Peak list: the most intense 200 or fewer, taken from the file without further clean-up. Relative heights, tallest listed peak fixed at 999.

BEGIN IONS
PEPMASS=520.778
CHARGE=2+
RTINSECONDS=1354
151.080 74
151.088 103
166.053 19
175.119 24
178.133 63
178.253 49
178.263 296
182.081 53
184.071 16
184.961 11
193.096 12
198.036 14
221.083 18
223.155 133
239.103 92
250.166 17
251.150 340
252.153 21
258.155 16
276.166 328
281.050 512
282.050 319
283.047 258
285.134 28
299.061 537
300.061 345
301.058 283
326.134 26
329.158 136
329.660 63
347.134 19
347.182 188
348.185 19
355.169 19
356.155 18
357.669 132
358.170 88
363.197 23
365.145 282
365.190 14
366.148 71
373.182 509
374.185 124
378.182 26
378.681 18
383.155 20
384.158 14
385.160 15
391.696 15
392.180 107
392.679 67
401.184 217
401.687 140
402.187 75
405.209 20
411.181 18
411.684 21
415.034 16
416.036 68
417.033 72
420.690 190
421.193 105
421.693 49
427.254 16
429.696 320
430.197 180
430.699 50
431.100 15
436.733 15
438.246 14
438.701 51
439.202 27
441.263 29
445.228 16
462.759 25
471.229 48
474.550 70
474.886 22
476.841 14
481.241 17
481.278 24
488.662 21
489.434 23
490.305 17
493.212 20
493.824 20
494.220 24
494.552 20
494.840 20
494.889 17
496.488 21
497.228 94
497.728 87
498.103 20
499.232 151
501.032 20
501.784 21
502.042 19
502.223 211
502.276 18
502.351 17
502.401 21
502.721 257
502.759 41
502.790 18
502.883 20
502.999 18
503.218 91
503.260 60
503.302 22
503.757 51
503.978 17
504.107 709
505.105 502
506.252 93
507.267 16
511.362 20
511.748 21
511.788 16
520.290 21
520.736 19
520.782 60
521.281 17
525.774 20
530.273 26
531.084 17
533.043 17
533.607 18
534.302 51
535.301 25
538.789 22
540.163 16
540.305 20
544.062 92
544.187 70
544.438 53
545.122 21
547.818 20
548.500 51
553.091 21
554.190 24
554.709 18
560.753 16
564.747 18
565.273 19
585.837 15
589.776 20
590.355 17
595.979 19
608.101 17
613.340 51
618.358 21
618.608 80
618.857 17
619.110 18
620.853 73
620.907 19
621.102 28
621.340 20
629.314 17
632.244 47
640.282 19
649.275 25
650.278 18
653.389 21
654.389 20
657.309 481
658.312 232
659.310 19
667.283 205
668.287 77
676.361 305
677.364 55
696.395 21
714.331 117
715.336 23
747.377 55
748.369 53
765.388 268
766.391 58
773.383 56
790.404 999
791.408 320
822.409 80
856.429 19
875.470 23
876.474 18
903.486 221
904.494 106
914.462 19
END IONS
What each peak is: 175.119 is y1 +R, 276.166 is y2 +T, 405.209 is y3 +E, 506.252 is y4 +T, 676.361 is y6 +GL, 790.404 is y7 +N, 903.486 is y8 +L, 251.150 is b2 +HL, 365.190 is b3 +N, 765.388 is b7, 258.155 is y2-H2O, 773.383 is y7-NH3, 347.182 is b3-H2O, 747.377 is b7-H2O, 223.155 is a2, 445.228 is internal LTET, 252.153 is b2 13C, 348.185 is b3-H2O 13C, 677.364 is y6 13C, 766.391 is b7 13C, 791.408 is y7 13C, 904.494 is y8 13C
Candidates, best first:
* HLNGLTETR: high
Share of listed intensity explained: 23%
Bond coverage: 7 of 8
Likely also present: RTDFHGSGY [z=2] - 182.081 is y1, 239.103 is y2, 326.134 is y3, 373.182 is b3, 383.155 is y4, 657.309 is b5, 667.283 is y6, 714.331 is b6

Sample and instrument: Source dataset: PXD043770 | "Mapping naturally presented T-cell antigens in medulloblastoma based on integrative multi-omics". This sample is of Homo sapiens origin. The analysis was done without digesting the sample with a protease. The instrument in this experiment was Orbitrap Fusion Lumos; ions were fragmented by CID.